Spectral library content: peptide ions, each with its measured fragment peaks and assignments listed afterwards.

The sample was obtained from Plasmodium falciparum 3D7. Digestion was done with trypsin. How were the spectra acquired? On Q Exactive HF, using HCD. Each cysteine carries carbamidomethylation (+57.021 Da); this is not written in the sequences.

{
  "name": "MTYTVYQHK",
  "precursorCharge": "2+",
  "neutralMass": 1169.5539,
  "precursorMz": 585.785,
  "peaks": [[84.045, 0.065, "immonium Q-17"], [84.081, 0.229, "immonium K-17"], [85.029, 0.064], [86.097, 0.545], [88.040, 0.060], [97.029, 0.107], [101.072, 0.094, "immonium Q"], [102.055, 0.058], [104.053, 0.134, "immonium M"], [109.029, 0.048], [110.072, 0.213, "immonium H"], [120.081, 0.088], [127.040, 0.108], [129.103, 0.273, "y1-18"], [130.050, 0.071], [130.087, 0.104, "y1-17"], [131.118, 0.065], [133.043, 0.052], [136.076, 0.517, "immonium Y"], [141.103, 0.329], [143.118, 0.057], [147.076, 0.055], [147.113, 0.185, "y1"], [159.077, 0.070], [160.079, 0.205], [169.097, 1.000], [173.045, 0.076], [173.129, 0.052], [175.119, 0.172], [187.108, 0.070], [197.130, 0.045], [199.108, 0.051], [201.040, 0.041], [201.123, 0.048], [205.100, 0.124, "a2"], [215.084, 0.050, "b2-18"], [226.118, 0.057], [227.103, 0.072], [233.095, 0.096, "b2"], [237.123, 0.099], [242.151, 0.047], [244.092, 0.040], [265.119, 0.043], [266.160, 0.062, "y2-18"], [282.181, 0.127], [284.171, 0.122, "y2"], [357.178, 0.057], [416.261, 0.044], [434.225, 0.045], [445.216, 0.133], [571.236, 0.072], [575.300, 0.098, "y4"], [674.358, 0.053, "y5"], [721.336, 0.096], [742.425, 0.107], [748.333, 0.045], [775.419, 0.086, "y6"], [792.374, 0.123], [813.458, 0.044], [889.428, 0.432], [928.482, 0.066], [929.479, 0.068], [938.457, 0.051, "y7"], [947.471, 0.053]]
}
P(correct): 99%

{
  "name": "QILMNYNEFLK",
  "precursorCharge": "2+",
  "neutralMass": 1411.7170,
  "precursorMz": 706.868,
  "peaks": [[101.071, 0.159, "a1"], [102.055, 0.092, "immonium E"], [104.053, 0.238, "immonium M"], [107.049, 0.078], [110.071, 0.087], [120.081, 0.877, "immonium F"], [129.066, 0.310], [129.102, 0.520, "y1-18"], [130.086, 0.282, "y1-17"], [136.075, 0.399, "immonium Y"], [137.060, 0.081], [147.112, 0.407, "y1"], [169.133, 0.357], [175.119, 0.105], [183.148, 0.113], [185.164, 0.129], [196.144, 0.530], [197.128, 0.576], [199.179, 0.067], [200.139, 0.067], [201.123, 0.103], [203.066, 0.101], [211.143, 0.084], [213.088, 0.122], [214.155, 1.000, "a2"], [215.138, 0.125], [217.137, 0.168], [224.140, 0.210, "b2-18"], [225.090, 0.178], [225.120, 0.066, "b2-17"], [242.150, 0.273, "b2"], [244.092, 0.101, "internal-NE"], [246.090, 0.102, "internal-MN"], [258.143, 0.080], [260.197, 0.179, "y2"], [261.156, 0.087], [278.113, 0.112, "internal-NY"], [290.100, 0.068], [302.627, 0.075], [319.132, 0.347], [337.223, 0.147, "b3-18"], [338.207, 0.247, "b3-17"], [355.232, 0.102, "b3"], [389.181, 0.090], [391.159, 0.110, "internal-NEF"], [407.154, 0.095, "internal-YNE"], [407.263, 0.182, "y3"], [442.197, 0.102], [521.202, 0.089, "internal-NYNE"], [536.308, 0.158, "y4"], [582.308, 0.082, "b5-18"], [650.358, 0.150, "y5"], [748.261, 0.103], [813.419, 0.172, "y6"], [859.405, 0.093, "b7-18"], [880.461, 0.072], [910.438, 0.072, "y7-17"], [927.460, 0.328, "y7"], [928.450, 0.102], [988.457, 0.197, "b8-18"], [989.446, 0.098, "b8-17"], [1058.506, 0.226, "y8"], [1135.523, 0.091, "b9-18"], [1171.574, 0.251, "y9"]]
}
P(correct): 99%

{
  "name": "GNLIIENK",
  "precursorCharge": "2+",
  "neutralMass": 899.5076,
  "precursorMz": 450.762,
  "peaks": [[69.034, 0.046], [69.070, 0.034], [70.066, 0.170], [72.081, 0.222], [74.061, 0.028], [81.034, 0.047], [84.045, 0.070, "immonium E-18"], [84.081, 0.245, "immonium K-17"], [85.029, 0.049], [86.097, 1.000, "immonium L/I"], [87.056, 0.052, "immonium N"], [88.040, 0.046], [97.029, 0.096], [102.055, 0.081, "immonium E"], [107.049, 0.034], [109.029, 0.061], [110.071, 0.086], [115.039, 0.032], [115.087, 0.025], [120.081, 0.195], [127.039, 0.049], [127.050, 0.090], [129.102, 0.322, "y1-18"], [130.087, 0.082, "y1-17"], [136.076, 0.229], [137.060, 0.064], [143.118, 0.030], [147.113, 0.111, "y1"], [155.045, 0.080, "b2-17"], [158.092, 0.026], [159.113, 0.083], [172.071, 0.319, "b2"], [173.129, 0.030], [175.119, 0.158], [183.113, 0.025], [185.164, 0.026], [187.144, 0.031], [197.128, 0.045], [199.181, 0.090], [201.124, 0.038], [215.138, 0.048], [219.033, 0.029], [219.920, 0.095], [219.948, 0.131], [226.118, 0.062], [227.175, 0.049], [233.031, 0.056], [240.135, 0.098], [243.132, 0.059], [244.129, 0.052, "y2-17"], [249.125, 0.030], [257.160, 0.046, "a3"], [261.156, 0.209, "y2"], [285.155, 0.085, "b3"], [330.096, 0.029], [335.207, 0.041], [353.218, 0.102], [372.186, 0.097, "y3-18"], [390.197, 0.063, "y3"], [391.134, 0.041], [458.235, 0.036], [503.282, 0.166, "y4"], [616.366, 0.072, "y5"], [786.370, 0.085]]
}
P(correct): 99%